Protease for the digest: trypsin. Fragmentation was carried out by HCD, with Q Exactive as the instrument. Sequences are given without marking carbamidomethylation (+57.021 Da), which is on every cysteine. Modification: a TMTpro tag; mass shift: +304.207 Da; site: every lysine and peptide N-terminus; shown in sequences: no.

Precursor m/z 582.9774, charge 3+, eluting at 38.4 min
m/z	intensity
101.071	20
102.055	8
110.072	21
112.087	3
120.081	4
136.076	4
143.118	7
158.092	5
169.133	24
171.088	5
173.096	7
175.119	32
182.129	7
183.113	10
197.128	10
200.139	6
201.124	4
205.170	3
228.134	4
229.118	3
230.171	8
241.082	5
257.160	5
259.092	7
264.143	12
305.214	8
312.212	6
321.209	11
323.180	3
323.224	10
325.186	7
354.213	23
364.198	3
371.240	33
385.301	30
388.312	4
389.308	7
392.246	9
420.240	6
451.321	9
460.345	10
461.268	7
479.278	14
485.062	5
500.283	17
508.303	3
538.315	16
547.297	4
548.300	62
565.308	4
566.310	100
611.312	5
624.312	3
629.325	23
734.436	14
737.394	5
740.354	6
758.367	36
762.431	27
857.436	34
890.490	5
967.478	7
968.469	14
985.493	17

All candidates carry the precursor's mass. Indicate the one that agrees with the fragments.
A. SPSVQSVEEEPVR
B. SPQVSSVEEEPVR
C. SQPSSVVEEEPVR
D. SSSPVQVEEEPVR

D
Ion types: b and y; matched: 8 for A, 8 for B, 8 for C and 12 for D.

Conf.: 99%
Assignments: imm(Q) at 101.071; imm(E) at 102.055; imm(R-NH3) at 112.087; y1-NH3 at 158.092; int(PV-CO) at 169.133; y1 at 175.119; int(PV) at 197.128; int(VQ-CO) at 200.139; int(VE-CO) at 201.124; int(VQ) at 228.134; int(VE) at 229.118; int(EE-H2O) at 241.082; y2-NH3 at 257.160; int(EE) at 259.092; whole tag at 305.214; int(PVQ) at 325.186; y3-NH3 at 354.213; y3 at 371.240; b1 at 392.246; b2-H2O at 461.268; b2 at 479.278; y4 at 500.283; a3 at 538.315; b3-H2O at 548.300; b3 at 566.310; y5-H2O at 611.312; y5 at 629.325; a5 at 734.436; y6-H2O at 740.354; y6 at 758.367; b5 at 762.431; y7 at 857.436; b6 at 890.490; y8-H2O at 967.478; y8-NH3 at 968.469; y8 at 985.493